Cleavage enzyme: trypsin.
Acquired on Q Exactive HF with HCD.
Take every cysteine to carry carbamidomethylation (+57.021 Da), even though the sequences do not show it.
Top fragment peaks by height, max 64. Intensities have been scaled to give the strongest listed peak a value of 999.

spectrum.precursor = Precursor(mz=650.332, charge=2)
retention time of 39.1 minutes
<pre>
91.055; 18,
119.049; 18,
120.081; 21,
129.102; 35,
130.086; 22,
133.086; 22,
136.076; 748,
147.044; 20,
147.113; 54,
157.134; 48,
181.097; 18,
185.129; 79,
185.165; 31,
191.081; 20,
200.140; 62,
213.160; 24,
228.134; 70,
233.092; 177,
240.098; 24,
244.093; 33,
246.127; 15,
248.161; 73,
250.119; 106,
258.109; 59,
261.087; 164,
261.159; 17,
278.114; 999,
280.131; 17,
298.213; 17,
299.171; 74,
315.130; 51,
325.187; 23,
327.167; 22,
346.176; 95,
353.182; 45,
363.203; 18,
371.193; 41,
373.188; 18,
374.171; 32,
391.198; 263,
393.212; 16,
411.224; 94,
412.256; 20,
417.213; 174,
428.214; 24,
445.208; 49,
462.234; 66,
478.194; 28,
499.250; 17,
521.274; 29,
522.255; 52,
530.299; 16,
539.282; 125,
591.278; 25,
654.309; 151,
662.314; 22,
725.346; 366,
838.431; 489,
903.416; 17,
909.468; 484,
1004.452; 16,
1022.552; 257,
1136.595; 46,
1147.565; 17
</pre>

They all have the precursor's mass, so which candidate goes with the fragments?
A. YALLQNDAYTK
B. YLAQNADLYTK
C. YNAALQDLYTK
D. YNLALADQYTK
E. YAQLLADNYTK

D
For the b and y ions, the match counts are 4 for A, 4 for B, 6 for C, 13 for D and 4 for E.

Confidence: 99%
Ion assignments: 278.114 (b2); 136.076 (Imm-Y); 838.431 (y7); 909.468 (y8); 725.346 (y6); 391.198 (b3); 1022.552 (y9); 261.087 (b2-NH3); 654.309 (y5); 539.282 (y4); 250.119 (a2); 411.224 (y3); 185.129 (internal LA); 299.171 (internal NLA); 248.161 (y2); 228.134 (internal NL); 462.234 (b4); 200.140 (internal NL-CO); 147.113 (y1); 522.255 (y4-NH3); 315.130 (internal ADQ); 445.208 (b4-NH3); 157.134 (internal LA-CO); 1136.595 (y10); 371.193 (internal ALAD); 129.102 (y1-H2O); 244.093 (internal DQ); 374.171 (b3-NH3); 521.274 (y4-H2O); 478.194 (internal ADQY); 428.214 (internal LADQ); 130.086 (y1-NH3); 412.256 (internal NLAL); 373.188 (b3-H2O); 363.203 (a3); 298.213 (internal LAL); 393.212 (y3-H2O)